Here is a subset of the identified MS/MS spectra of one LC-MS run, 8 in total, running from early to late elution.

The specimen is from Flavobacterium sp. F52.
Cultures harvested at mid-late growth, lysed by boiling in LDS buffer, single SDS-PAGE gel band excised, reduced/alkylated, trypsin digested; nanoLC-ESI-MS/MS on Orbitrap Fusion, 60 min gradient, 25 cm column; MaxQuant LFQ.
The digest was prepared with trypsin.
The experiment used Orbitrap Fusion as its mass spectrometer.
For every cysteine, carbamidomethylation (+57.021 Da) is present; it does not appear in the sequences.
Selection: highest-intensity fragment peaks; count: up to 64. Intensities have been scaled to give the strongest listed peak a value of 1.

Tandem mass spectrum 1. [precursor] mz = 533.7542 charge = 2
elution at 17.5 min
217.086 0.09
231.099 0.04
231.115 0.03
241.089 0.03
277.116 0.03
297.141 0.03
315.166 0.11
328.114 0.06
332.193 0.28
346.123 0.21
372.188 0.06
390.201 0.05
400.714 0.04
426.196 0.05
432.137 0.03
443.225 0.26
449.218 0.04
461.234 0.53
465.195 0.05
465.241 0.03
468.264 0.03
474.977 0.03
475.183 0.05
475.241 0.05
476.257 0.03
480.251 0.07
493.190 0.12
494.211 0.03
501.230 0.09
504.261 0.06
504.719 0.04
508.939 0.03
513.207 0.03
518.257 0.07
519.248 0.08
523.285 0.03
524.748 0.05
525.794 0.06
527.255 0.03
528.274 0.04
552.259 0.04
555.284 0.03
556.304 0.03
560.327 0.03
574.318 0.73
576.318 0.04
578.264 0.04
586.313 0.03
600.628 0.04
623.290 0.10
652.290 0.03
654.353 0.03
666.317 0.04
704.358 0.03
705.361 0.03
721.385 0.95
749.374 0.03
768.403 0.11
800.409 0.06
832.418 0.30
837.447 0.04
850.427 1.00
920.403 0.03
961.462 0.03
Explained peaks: 332.193 [y3 +QGK] | 461.234 [y4 +E] | 574.318 [y5 +I] | 721.385 [y6 +F] | 850.427 [y7 +E] | 346.123 [b3 +SEE] | 493.190 [b4 +F] | 920.403 [b8] | 315.166 [y3-NH3] | 443.225 [y4-H2O] | 556.304 [y5-H2O] | 704.358 [y6-NH3] | 832.418 [y7-H2O] | 961.462 [y8-H2O] | 328.114 [b3-H2O] | 475.183 [b4-H2O] | 465.195 [a4] | 524.748 [p-H2O^2] | 277.116 [internal-EF] | 372.188 [internal-EFI-H2O] | 390.201 [internal-EFI] | 518.257 [internal-FIEQ]
Sequence: SEEFIEQGK (confidence 99%)
Formula: C46H71N11O18 | Calculated monoisotopic mass: 1065.4979 Da | Share of listed intensity explained: 73% | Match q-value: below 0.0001 | From protein: Phosphomethylpyrimidine synthase (thiC, A0AAC9CY83) | Order not fixed by the main ion series: S1-E2, Q7-G8

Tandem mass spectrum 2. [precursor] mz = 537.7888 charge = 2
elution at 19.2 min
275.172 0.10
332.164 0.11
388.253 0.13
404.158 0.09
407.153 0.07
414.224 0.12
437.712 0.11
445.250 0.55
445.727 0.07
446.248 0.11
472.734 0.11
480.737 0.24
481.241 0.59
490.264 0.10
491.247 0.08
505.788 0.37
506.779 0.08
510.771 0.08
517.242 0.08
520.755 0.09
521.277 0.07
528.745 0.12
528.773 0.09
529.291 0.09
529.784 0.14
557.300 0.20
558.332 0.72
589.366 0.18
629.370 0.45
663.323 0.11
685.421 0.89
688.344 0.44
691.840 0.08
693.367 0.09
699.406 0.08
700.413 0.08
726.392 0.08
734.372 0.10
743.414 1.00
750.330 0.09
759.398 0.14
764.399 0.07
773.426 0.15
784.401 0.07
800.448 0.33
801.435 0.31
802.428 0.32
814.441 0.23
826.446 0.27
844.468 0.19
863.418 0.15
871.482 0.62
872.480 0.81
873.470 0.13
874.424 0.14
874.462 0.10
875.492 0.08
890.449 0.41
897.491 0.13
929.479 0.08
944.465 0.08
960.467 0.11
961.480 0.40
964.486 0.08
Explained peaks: 445.250 [y4] | 558.332 [y5 +L] | 629.370 [y6 +A] | 743.414 [y7 +N] | 890.449 [y8 +M(+15.99)] | 445.727 [y8^2] | 961.480 [y9 +A] | 481.241 [y9^2] | 332.164 [b3 +IAM(+15.99)] | 517.242 [b5 +NA] | 726.392 [y7-NH3] | 826.446 [y8-CH4SO] | 897.491 [y9-CH4SO] | 944.465 [y9-NH3] | 472.734 [y9-NH3^2] | 505.788 [p-CH4SO^2] | 404.158 [internal-AM(+15.99)NA]
Sequence: IAM(+15.99)NALNVGR (confidence 99%)
Formula: C44H79N15O14S | Calculated monoisotopic mass: 1073.5652 Da | Share of listed intensity explained: 40% | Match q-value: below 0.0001 | Order not fixed by the main ion series: N7-R10
Probable co-eluting peptide: RATDLMLAGK (2+, m/z 538.30): 275.172 [y3] | 388.253 [y4] | 557.300 [b5] | 688.344 [b6] | 929.479 [b9]

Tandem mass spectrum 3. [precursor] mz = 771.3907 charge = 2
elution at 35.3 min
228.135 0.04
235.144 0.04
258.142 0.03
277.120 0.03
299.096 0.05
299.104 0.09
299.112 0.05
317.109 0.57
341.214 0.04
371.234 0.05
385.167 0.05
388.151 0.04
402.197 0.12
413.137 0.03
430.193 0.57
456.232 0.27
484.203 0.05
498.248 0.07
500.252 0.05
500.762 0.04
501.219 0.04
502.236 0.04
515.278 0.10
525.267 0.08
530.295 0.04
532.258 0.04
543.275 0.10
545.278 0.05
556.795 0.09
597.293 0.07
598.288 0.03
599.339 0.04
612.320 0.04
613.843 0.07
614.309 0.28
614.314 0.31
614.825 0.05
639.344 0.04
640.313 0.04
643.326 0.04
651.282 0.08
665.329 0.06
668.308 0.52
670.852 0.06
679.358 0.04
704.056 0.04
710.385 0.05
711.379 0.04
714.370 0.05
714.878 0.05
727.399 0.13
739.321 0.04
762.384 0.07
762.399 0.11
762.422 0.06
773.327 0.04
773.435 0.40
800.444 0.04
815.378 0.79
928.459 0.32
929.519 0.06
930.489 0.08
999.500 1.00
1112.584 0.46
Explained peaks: 456.232 [y4] | 668.308 [y6 +PD] | 815.378 [y7 +F] | 928.459 [y8 +I] | 999.500 [y9 +A] | 500.252 [y9^2] | 1112.584 [y10 +I] | 556.795 [y10^2] | 317.109 [b3 +DSN] | 430.193 [b4 +I] | 543.275 [b5 +I] | 614.314 [b6 +A] | 727.399 [b7 +I] | 651.282 [y6-NH3] | 299.096 [b3-H2O] | 525.267 [b5-H2O] | 597.293 [b6-NH3] | 402.197 [a4] | 515.278 [a5] | 762.384 [p-H2O^2] | 228.135 [internal-NI]
Sequence: DSNIIAIFPDHGSR (confidence 99%)
Formula: C67H104N20O22 | Calculated monoisotopic mass: 1540.7634 Da | Share of listed intensity explained: 69% | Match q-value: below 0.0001 | Order not fixed by the main ion series: D1-N3, P9-D10, H11-R14

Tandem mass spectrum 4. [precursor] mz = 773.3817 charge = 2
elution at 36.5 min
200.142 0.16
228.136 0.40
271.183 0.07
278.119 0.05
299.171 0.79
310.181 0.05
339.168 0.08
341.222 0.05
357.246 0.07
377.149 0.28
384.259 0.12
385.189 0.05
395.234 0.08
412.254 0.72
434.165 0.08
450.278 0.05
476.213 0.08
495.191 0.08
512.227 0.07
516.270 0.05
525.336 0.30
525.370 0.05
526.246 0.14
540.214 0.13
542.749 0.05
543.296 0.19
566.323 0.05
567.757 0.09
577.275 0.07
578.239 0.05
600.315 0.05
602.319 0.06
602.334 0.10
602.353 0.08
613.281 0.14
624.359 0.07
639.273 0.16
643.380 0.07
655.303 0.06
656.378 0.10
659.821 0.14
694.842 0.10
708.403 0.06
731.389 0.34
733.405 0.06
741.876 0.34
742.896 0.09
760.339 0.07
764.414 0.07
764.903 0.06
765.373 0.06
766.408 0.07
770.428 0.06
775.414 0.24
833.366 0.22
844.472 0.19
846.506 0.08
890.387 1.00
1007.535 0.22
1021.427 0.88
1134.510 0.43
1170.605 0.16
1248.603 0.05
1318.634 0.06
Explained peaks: 526.246 [y4] | 613.281 [y5 +S] | 833.366 [y7 +GY] | 890.387 [y8 +G] | 1021.427 [y9 +M] | 1134.510 [y10 +I] | 567.757 [y10^2] | 1318.634 [y12 +AI] | 659.821 [y12^2] | 228.136 [b2 +NI] | 299.171 [b3 +A] | 412.254 [b4 +I] | 525.336 [b5 +I] | 656.378 [b6 +M] | 770.428 [b8 +GG] | 395.234 [b4-NH3] | 200.142 [a2] | 384.259 [a4]
Sequence: NIAIIMGGYSSEYK (confidence 99%)
Formula: C69H108N16O22S | Calculated monoisotopic mass: 1544.7545 Da | Share of listed intensity explained: 56% | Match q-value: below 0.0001 | From protein: D-alanine--D-alanine ligase (ddl, A0A444VTY9) | Order not fixed by the main ion series: N1-I2, S11-K14

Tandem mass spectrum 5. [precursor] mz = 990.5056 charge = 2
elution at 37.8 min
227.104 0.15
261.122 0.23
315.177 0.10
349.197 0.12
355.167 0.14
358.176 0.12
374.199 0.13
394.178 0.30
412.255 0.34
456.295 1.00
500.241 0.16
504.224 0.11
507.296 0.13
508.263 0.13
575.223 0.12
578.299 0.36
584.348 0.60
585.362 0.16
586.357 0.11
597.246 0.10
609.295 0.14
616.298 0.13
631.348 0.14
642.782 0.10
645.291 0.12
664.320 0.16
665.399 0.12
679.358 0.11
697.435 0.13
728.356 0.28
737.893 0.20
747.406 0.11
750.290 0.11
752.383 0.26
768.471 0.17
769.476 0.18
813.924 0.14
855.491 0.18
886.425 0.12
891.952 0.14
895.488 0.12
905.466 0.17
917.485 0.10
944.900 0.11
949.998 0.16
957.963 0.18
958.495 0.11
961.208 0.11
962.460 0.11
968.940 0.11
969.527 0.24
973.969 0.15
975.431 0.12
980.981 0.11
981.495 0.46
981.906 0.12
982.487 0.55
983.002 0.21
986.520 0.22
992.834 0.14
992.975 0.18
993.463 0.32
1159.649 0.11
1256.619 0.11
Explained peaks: 456.295 [y4] | 584.348 [y5 +Q] | 697.435 [y6 +I] | 768.471 [y7 +A] | 855.491 [y8 +S] | 394.178 [b3 +VM(+15.99)F] | 578.299 [b5 +IA] | 969.527 [y9-NH3] | 981.495 [p-H2O^2]
Sequence: VM(+15.99)FIATSNNMSAIQPALR (confidence 90%)
Formula: C85H142N24O26S2 | Calculated monoisotopic mass: 1978.9969 Da | Share of listed intensity explained: 29% | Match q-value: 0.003 | Order not fixed by the main ion series: V1-F3, I4-A5, T6-M10, P15-R18

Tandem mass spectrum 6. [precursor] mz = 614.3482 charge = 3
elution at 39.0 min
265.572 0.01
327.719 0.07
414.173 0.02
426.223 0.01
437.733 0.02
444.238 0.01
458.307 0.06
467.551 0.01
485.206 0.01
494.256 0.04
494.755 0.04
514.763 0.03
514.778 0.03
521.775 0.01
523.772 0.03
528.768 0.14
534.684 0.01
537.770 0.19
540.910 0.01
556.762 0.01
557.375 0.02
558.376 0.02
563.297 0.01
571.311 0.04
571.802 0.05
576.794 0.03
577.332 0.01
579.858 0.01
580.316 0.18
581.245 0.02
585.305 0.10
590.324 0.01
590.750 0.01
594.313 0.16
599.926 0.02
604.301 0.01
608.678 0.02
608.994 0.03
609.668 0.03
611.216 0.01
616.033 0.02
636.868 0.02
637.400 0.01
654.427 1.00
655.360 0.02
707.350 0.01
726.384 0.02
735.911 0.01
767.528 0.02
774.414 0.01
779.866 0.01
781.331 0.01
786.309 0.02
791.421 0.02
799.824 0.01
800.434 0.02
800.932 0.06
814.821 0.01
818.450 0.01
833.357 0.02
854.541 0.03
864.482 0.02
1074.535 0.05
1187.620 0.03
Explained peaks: 458.307 [y4] | 557.375 [y5 +V] | 654.427 [y6 +P] | 327.719 [y6^2] | 854.541 [y8 +SI] | 735.911 [y13^2] | 800.434 [y14^2 +E] | 864.482 [y15^2 +K] | 655.360 [b5] | 726.384 [b6 +A] | 494.256 [b8^2 +FN] | 1074.535 [b9 +S] | 537.770 [b9^2] | 1187.620 [b10 +I] | 594.313 [b10^2] | 637.400 [y6-NH3] | 791.421 [y14-H2O^2] | 528.768 [b9-H2O^2] | 585.305 [b10-H2O^2] | 608.678 [p-NH3^3] | 414.173 [internal-EFH] | 494.755 [b8^2 M+1]
Sequence: IKEFHAFNSIPVLGLR (confidence 99%)
Formula: C87H137N23O21 | Calculated monoisotopic mass: 1840.0359 Da | Share of listed intensity explained: 69% | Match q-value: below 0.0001 | Order not fixed by the main ion series: F4-H5, F7-N8, L13-R16

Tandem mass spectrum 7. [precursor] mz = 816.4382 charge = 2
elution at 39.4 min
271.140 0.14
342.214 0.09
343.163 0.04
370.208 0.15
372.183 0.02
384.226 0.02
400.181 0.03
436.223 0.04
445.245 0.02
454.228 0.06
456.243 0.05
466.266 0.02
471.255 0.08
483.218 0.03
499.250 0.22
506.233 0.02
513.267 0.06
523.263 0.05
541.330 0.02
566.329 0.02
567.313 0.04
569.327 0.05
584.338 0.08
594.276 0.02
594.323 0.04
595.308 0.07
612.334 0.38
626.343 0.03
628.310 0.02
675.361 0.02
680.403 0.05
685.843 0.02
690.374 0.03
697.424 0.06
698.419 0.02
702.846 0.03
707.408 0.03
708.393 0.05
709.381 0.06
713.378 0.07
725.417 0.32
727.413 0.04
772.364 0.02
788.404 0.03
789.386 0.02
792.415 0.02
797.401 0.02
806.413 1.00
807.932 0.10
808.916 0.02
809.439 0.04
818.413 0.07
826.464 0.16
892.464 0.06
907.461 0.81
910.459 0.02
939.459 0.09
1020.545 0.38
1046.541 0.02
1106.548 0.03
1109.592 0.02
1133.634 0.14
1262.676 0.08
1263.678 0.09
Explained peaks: 523.263 [y4] | 806.413 [y7 +PSV] | 907.461 [y8 +T] | 454.228 [y8^2] | 1020.545 [y9 +I] | 1133.634 [y10 +L] | 567.313 [y10^2] | 1262.676 [y11 +E] | 271.140 [b3 +GVN] | 370.208 [b4 +V] | 499.250 [b5 +E] | 612.334 [b6 +L] | 725.417 [b7 +I] | 826.464 [b8 +T] | 506.233 [y4-NH3] | 788.404 [y7-H2O] | 789.386 [y7-NH3] | 594.323 [b6-H2O] | 595.308 [b6-NH3] | 707.408 [b7-H2O] | 708.393 [b7-NH3] | 809.439 [b8-NH3] | 342.214 [a4] | 471.255 [a5] | 584.338 [a6] | 697.424 [a7] | 807.932 [p-NH3^2] | 343.163 [internal-NVE] | 456.243 [internal-NVEL] | 1263.678 [y11 M+1]
Sequence: GVNVELITPSVSNFR (confidence 99%)
Formula: C72H118N20O23 | Calculated monoisotopic mass: 1630.8679 Da | Share of listed intensity explained: 81% | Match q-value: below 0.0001 | From protein: Phenylalanine--tRNA ligase beta subunit (pheT, A0AAC9D3I0) | Order not fixed by the main ion series: G1-N3, P9-V11, S12-R15

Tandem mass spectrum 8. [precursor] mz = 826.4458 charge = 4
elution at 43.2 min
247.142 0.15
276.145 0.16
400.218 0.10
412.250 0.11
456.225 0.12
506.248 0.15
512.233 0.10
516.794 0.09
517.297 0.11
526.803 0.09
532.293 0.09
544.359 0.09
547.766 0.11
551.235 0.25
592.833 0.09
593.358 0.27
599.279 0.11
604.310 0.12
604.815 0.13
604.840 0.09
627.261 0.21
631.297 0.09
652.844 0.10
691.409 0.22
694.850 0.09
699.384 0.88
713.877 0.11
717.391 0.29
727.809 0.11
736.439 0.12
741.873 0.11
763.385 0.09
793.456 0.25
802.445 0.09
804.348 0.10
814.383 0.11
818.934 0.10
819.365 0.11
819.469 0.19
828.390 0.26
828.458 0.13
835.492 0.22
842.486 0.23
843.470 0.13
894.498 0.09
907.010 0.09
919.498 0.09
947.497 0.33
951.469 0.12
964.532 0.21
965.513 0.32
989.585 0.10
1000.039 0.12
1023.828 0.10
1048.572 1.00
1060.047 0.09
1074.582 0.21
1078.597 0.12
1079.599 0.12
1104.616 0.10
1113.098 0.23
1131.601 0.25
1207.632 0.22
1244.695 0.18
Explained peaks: 691.409 [y6] | 819.469 [y7 +Q] | 989.585 [y9 +GL] | 593.358 [y11^2 +PV] | 842.486 [y16^2] | 907.010 [y17^2 +E] | 964.532 [y18^2 +D] | 1000.039 [y19^2 +A] | 1048.572 [y20^2 +P] | 699.384 [y20^3] | 1113.098 [y21^2 +E] | 717.391 [b7] | 965.513 [b9 +FT] | 1078.597 [b10 +I] | 1207.632 [b11 +E] | 604.310 [b11^2] | 652.844 [b12^2 +P] | 802.445 [y7-NH3] | 947.497 [b9-H2O] | 247.142 [internal-VF] | 400.218 [internal-VDGK] | 512.233 [internal-PADEV] | 627.261 [internal-PADEVD] | 604.815 [b11^2 M+1] | 1079.599 [b10 M+1]
Sequence: GKFGDIVFTIEPADEVDGKVPVGLQFINAVK (confidence 90%)
Formula: C153H240N36O45 | Calculated monoisotopic mass: 3301.7598 Da | Share of listed intensity explained: 54% | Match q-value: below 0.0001 | Order not fixed by the main ion series: G1-V7, F8-T9, V16-V20, P21-V22, G23-L24, F26-K31